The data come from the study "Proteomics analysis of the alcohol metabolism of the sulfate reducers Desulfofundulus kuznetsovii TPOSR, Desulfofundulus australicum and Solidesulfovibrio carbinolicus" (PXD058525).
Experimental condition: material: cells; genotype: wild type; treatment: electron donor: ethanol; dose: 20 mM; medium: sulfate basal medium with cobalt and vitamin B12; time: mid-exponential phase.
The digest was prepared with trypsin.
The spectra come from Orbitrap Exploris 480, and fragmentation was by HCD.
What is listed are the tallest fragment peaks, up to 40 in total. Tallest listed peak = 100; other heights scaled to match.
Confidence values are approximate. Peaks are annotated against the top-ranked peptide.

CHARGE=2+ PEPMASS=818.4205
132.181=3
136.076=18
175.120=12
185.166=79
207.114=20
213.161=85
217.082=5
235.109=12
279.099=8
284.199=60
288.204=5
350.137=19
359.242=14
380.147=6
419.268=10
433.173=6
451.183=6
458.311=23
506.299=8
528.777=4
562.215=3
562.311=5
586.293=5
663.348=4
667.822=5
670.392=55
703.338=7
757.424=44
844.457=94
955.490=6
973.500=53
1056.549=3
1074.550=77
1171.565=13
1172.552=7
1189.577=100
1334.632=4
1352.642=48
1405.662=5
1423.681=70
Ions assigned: 136.076: imm Y; 175.120: y1+; 185.166: a2+; 207.114: int(AY-CO); 213.161: b2+; 217.082: int(DT); 235.109: int(AY); 279.099: int(YD); 284.199: b3+; 288.204: y2+; 350.137: int(AYD); 359.242: y3+; 380.147: int(YDT); 451.183: int(AYDT); 458.311: y4+; 528.777: y10-H2O++; 586.293: y11-H2O++; 667.822: y12-H2O++; 670.392: y6+; 703.338: y13-H2O++; 757.424: y7+; 844.457: y8+; 955.490: y9-H2O+; 973.500: y9+; 1074.550: y10+; 1171.565: y11-H2O+; 1172.552: y11-NH3+; 1189.577: y11+; 1334.632: y12-H2O+; 1352.642: y12+; 1405.662: y13-H2O+; 1423.681: y13+
ID: LVAYDTESSPDVALR
Confidence: secure
Mods: none
Calculated monoisotopic mass: 1634.8152 Da
Mass error: +6.9 ppm
Share of listed intensity explained: 96%
Backbone bonds with an ion: 12 of 14
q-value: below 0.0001
Protein: ABC transporter substrate-binding protein (C3Y92_03120, A0A4P6HHN4)